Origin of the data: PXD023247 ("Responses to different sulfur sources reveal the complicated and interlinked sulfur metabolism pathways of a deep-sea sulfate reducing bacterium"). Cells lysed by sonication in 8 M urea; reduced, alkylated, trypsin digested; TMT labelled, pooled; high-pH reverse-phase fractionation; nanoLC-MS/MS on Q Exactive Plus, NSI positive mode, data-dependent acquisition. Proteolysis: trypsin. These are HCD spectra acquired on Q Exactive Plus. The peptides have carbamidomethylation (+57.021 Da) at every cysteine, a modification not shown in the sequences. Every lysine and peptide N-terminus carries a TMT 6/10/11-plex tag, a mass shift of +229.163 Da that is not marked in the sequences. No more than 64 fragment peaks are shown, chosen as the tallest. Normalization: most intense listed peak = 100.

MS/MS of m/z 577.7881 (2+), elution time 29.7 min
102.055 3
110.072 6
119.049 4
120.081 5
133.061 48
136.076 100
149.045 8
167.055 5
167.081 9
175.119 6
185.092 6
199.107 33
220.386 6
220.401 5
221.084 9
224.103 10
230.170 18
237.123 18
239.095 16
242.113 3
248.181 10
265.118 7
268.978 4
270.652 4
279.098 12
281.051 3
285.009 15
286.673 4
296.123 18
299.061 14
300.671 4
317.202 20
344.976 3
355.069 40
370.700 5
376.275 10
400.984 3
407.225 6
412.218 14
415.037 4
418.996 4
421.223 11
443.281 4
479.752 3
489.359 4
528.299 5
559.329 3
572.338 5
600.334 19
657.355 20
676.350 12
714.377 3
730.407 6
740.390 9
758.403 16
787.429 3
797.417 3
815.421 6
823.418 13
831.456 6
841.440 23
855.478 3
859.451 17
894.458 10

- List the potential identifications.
  SPWGTTYN
Confidence in the match: 99%
Competing matches: -

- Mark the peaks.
  133.061	y1
136.076	Y immonium
230.170	intact tag
237.123	internal TY-CO
265.118	internal TY
279.098	y2-NH3
296.123	y2
317.202	b1
572.338	a3
600.334	b3
657.355	b4
730.407	a5
740.390	b5-H2O
758.403	b5
831.456	a6
841.440	b6-H2O
859.451	b6

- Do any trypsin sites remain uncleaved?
  Zero.

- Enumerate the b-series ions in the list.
  b1, b3, b4, b5 and b6.

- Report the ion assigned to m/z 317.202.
  The signal at m/z 317.202 is annotated b1: the first residue (S), charge 1+.

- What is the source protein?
  FprA family A-type flavoprotein (DQK91_13865, A0A6P1ZEH7), residues 29 to 36.